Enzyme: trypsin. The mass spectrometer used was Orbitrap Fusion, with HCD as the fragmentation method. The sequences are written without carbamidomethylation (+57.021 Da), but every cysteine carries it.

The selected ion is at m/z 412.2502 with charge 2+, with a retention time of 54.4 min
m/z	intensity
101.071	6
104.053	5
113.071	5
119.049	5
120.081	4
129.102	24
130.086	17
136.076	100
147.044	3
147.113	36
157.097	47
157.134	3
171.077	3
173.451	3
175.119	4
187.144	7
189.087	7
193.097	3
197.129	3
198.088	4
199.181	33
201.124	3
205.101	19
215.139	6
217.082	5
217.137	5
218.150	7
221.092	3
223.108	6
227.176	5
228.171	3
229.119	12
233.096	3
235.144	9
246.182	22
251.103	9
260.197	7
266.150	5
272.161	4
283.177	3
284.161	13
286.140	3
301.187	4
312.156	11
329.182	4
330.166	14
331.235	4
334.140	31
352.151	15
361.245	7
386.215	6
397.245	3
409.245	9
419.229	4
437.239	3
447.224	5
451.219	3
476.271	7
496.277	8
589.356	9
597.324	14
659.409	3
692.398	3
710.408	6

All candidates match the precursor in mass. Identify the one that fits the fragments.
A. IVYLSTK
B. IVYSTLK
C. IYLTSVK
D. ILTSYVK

D
b and y ions matched to peaks: 2 for A, 4 for B, 3 for C and 7 for D.

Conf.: 0.99
Ions assigned:
m/z 136.076: immonium Y
m/z 147.113: y1
m/z 199.181: a2
m/z 334.140: TSY-H2O internal
m/z 129.102: y1-H2O
m/z 246.182: y2
m/z 130.086: y1-NH3
m/z 352.151: TSY internal
m/z 597.324: y5
m/z 409.245: y3
m/z 496.277: y4
m/z 710.408: y6
m/z 227.176: b2
m/z 228.171: y2-H2O
m/z 397.245: b4-H2O
m/z 692.398: y6-H2O
m/z 451.219: TSYV internal